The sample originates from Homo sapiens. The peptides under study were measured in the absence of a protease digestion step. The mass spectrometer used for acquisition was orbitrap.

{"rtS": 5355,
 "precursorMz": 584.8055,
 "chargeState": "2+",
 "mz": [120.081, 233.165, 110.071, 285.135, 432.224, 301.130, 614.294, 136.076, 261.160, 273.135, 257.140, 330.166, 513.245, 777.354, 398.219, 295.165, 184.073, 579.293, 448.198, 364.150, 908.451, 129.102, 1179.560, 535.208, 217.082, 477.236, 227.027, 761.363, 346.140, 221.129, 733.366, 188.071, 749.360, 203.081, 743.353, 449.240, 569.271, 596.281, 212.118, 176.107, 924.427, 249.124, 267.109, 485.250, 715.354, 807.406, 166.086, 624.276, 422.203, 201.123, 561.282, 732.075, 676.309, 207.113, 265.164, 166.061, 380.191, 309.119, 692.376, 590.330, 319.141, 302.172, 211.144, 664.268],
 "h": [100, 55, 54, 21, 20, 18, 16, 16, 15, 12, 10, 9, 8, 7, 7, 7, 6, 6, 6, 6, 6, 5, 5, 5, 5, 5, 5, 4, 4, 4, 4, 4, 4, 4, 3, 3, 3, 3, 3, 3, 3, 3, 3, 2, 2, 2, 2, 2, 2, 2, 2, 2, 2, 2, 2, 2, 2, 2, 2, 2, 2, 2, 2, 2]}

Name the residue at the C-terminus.
L/I = leucine or isoleucine.

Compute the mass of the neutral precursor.
1167.596 Da = 2 × (m/z − 1.00728).

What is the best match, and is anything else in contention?
IFTDIFHYL (99%)

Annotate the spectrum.
110.071: immonium H
120.081: immonium F
136.076: immonium Y
217.082: internal-TD
221.129: internal-FT-CO
233.165: a2
249.124: internal-FT
257.140: internal-FH-CO
261.160: b2
273.135: internal-HY-CO
285.135: internal-FH
295.165: y2
301.130: internal-HY
330.166: internal-TDI
346.140: internal-FTD-H2O
364.150: internal-FTD
398.219: internal-IFH
432.224: y3
448.198: internal-FHY
449.240: a4
477.236: b4
513.245: internal-DIFH
561.282: y4-H2O
579.293: y4
692.376: y5
807.406: y6
908.451: y7

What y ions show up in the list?
y2, y3, y4, y5, y6 and y7.

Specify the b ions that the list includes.
b2 and b4.

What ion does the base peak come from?
It is immonium F at m/z 120.081: the immonium ion of phenylalanine.